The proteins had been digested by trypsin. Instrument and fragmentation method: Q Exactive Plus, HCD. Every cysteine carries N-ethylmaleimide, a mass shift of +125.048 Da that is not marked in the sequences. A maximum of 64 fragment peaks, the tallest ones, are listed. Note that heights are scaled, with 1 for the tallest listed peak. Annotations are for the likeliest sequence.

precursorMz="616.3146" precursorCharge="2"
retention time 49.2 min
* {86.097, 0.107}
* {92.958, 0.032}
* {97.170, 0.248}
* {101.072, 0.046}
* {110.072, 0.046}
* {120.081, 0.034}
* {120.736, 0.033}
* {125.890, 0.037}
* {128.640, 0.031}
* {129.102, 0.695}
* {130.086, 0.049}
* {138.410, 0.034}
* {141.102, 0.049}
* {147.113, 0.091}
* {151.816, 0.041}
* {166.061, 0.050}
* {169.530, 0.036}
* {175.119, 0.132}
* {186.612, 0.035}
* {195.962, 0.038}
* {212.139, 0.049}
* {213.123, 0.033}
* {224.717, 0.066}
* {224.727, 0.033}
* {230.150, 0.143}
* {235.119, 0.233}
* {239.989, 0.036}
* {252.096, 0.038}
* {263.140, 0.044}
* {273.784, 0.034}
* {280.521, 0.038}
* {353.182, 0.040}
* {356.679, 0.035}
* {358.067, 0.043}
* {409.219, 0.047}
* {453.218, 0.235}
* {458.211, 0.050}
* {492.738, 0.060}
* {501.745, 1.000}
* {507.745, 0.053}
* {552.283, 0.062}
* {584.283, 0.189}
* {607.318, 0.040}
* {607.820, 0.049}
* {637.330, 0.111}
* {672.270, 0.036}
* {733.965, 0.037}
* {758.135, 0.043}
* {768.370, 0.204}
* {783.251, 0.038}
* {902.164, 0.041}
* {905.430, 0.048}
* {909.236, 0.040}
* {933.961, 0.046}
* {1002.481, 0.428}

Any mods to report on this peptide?
Negative.

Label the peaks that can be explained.
175.119 = y1 +R; 409.219 = y3 +SF; 637.330 = y5 +VE; 768.370 = y6 +M; 905.430 = y7 +H; 453.218 = y7++; 1002.481 = y8 +P; 501.745 = y8++; 230.150 = b2 +TK; 492.738 = y8-H2O++; 212.139 = b2-H2O; 213.123 = b2-NH3; 235.119 = internal-PH; 110.072 = imm H; 120.081 = imm F

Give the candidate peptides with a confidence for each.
{"TKPHMVESFR": "almost certain, 99%"}

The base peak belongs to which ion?
The signal at m/z 501.745 corresponds to y8++, namely the last 8 residues (PHMVESFR), charge 2+.

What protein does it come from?
Secretory 24AB, isoform A (Sec24AB, A1Z813), residues 803 to 812 (shared; other genes: 1).

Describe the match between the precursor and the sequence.
m/z (calc) = 616.3162; error = -2.7 ppm.

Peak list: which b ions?
b2.